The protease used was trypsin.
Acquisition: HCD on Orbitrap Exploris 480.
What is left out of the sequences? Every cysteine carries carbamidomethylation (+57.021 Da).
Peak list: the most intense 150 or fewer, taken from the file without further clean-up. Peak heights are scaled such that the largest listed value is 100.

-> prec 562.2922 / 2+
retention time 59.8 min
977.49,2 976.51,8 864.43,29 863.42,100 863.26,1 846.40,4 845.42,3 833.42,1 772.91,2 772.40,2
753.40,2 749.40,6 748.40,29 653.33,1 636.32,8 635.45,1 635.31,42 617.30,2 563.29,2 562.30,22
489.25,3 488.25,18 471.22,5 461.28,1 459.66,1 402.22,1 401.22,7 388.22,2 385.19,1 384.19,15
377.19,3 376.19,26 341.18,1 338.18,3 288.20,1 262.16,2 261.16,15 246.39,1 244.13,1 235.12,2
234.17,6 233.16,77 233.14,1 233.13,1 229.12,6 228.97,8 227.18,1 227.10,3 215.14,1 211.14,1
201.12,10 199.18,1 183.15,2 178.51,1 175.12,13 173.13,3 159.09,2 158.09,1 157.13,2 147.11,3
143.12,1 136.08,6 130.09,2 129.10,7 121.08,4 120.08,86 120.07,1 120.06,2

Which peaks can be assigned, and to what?
120.08  imm. F
121.08  imm. F M+1
158.09  y1-NH3
175.12  y1
201.12  int(ID-CO)
227.10  int(PE)
229.12  int(ID)
233.16  a2
234.17  a2 M+1
261.16  b2
262.16  b2 M+1
376.19  b3
377.19  b3 M+1
384.19  y3-NH3
385.19  y3-NH3 M+1
401.22  y3
402.22  y3 M+1
471.22  y4-NH3
488.25  y4
489.25  y4 M+1
617.30  y5-H2O
635.31  y5
636.32  y5 M+1
748.40  y6
749.40  y6 M+1
845.42  y7-H2O
846.40  y7-NH3
863.42  y7
864.43  y7 M+1
976.51  y8

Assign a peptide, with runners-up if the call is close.
FIDIFSPER
Estimated probability: 0.99
Other possibilities: -

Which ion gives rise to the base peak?
For m/z 863.42, the assignment is y7: the last 7 residues (DIFSPER), charge 1+.

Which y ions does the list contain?
y1, y3, y4, y5, y6, y7 and y8.